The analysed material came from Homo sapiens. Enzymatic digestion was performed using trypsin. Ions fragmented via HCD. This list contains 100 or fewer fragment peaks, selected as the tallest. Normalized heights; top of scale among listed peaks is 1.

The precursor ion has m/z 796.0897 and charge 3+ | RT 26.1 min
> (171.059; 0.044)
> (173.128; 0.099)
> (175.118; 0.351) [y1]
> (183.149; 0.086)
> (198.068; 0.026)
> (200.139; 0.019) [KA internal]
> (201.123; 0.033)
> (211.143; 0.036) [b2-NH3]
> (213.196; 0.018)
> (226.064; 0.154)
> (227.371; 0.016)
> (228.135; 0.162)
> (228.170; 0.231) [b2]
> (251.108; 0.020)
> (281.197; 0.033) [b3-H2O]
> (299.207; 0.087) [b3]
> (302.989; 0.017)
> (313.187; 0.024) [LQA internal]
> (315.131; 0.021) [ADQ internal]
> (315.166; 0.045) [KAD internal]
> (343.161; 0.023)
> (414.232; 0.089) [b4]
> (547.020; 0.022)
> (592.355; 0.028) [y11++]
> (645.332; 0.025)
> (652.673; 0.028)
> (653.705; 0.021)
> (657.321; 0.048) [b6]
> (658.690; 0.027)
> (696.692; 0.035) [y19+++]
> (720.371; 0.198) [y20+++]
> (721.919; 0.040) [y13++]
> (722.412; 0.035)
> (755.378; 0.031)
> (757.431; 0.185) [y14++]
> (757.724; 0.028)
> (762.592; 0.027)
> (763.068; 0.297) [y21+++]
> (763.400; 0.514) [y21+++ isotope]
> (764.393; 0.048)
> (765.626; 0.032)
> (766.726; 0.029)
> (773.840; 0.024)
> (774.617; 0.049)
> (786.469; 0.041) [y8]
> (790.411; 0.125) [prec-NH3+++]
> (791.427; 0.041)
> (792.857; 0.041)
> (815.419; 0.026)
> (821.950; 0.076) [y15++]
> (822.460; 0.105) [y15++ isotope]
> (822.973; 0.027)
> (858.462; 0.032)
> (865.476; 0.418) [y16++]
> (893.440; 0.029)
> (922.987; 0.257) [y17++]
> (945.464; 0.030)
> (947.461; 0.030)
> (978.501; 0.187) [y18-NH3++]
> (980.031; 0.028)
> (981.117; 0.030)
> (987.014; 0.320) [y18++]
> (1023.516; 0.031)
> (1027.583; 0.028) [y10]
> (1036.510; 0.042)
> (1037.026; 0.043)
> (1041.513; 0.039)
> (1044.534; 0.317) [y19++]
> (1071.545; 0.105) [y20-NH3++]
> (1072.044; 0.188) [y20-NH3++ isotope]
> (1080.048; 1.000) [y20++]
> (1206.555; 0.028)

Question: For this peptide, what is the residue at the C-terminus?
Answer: Arginine [R].

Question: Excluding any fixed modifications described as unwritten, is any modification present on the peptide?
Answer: Negative.

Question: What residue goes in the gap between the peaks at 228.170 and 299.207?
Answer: The observed gap, 71.037, agrees with the residue mass of alanine (A), 71.037.

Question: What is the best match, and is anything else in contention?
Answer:
- VKADQDSEAMKRLQAAGNAVKR (0.99)